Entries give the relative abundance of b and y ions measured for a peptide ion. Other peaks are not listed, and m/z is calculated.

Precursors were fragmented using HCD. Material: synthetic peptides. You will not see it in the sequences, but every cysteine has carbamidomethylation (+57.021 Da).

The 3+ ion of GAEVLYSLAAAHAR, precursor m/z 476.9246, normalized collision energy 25
480.257  999 "y9(2+)" | 536.799  888 "y10(2+)"
258.108  490 "b3" | 398.725  462 "y8(2+)"
129.066  450 "b2" | 586.333  450 "y11(2+)"
596.326  414 "y6" | 525.289  325 "y5"
796.442  302 "y8" | 650.854  275 "y12(2+)"
357.177  193 "b4" | 454.252  180 "y4"
355.209  143 "y7(2+)" | 709.410  135 "y7"
959.506  122 "y9" | 383.215  108 "y3"
298.667  85 "y6(2+)" | 470.261  66 "b5"
246.156  45 "y2" | 263.148  39 "y5(2+)"
175.119  29 "y1" | 1072.590  23 "y10"
227.630  12 "y4(2+)" | 192.111  8 "y3(2+)"
592.309  8 "b12(2+)" | 633.324  8 "b6"
720.356  5 "b7" | 686.373  2 "y13(2+)"
833.440  2 "b8"

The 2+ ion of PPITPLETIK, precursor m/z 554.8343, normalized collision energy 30
506.308  999 "y9(2+)" | 147.113  554 "y1"
801.472  462 "y7" | 700.424  409 "y6"
1011.608  398 "y9" | 914.556  215 "y8"
849.472  188 "b8" | 260.197  181 "y2"
748.424  180 "b7" | 409.245  145 "b4"
308.197  109 "b3" | 962.556  96 "b9"
361.245  94 "y3" | 195.113  79 "b2"
401.239  32 "y7(2+)"

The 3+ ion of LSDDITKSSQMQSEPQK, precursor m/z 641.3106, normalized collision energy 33
372.224  999 "y3" | 201.123  650 "b2"
904.920  561 "y16(2+)" | 147.113  538 "y1"
431.177  474 "b4" | 1149.521  449 "y10"
803.891  400 "y14(2+)" | 847.398  397 "y7"
588.299  391 "y5" | 861.404  367 "y15(2+)"
689.835  338 "y12(2+)" | 716.357  286 "y6"
746.377  216 "y13(2+)" | 639.311  185 "y11(2+)"
1062.488  178 "y9" | 888.409  145 "b16(2+)"